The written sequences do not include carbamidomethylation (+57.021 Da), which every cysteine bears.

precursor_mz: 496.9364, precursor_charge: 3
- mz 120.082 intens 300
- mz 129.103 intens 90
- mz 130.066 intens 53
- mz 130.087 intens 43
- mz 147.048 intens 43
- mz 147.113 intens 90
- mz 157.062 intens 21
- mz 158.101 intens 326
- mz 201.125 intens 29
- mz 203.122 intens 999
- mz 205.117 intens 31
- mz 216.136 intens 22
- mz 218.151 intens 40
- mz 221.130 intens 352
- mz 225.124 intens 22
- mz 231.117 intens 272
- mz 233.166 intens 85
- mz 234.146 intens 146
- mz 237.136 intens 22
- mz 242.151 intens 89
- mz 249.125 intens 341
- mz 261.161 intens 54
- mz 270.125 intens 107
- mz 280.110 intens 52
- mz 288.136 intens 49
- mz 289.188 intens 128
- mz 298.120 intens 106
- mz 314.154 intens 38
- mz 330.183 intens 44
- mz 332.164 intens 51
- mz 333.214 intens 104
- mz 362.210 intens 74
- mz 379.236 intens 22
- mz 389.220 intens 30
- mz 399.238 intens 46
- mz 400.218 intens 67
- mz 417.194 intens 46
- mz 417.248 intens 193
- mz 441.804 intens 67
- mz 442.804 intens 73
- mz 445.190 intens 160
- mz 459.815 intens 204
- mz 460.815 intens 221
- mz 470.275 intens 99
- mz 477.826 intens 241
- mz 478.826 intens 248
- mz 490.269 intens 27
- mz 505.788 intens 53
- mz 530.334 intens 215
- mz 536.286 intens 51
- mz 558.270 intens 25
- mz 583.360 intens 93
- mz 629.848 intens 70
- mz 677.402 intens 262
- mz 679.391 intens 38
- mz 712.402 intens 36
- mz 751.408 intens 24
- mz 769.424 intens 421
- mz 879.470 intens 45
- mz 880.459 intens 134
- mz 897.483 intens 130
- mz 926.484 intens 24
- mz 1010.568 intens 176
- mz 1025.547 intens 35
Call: MVTFLQGELHVSK, confident
Mods: none | Molecular formula: C67H109N17O19S | Share of listed intensity explained: 58% | Cleavages seen: 11 of 12 | Taxon: Homo sapiens | Observed mass: 1487.787 Da
Interpreted peaks:
120.08: imm. F
129.10: y1-H2O
130.09: y1-NH3
147.11: y1
201.13: int(VT)
203.12: a2
216.14: y2-H2O
221.13: int(TF-CO)
231.12: b2
233.17: int(FL-CO)
234.15: y2
237.14: int(HV)
242.15: int(LQ)
249.13: int(TF)
261.16: int(FL)
314.15: b3-H2O
332.16: b3
333.21: y3
362.21: int(TFL)
389.22: int(FLQ)
470.28: y4
490.27: int(TFLQ)
505.79: y9++
583.36: y5
629.85: y11++
712.40: y6
751.41: y7-H2O
769.42: y7
879.47: y8-H2O
880.46: y8-NH3
897.48: y8
1010.57: y9

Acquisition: Taxonomy: Homo sapiens. Fragmentation mode: HCD.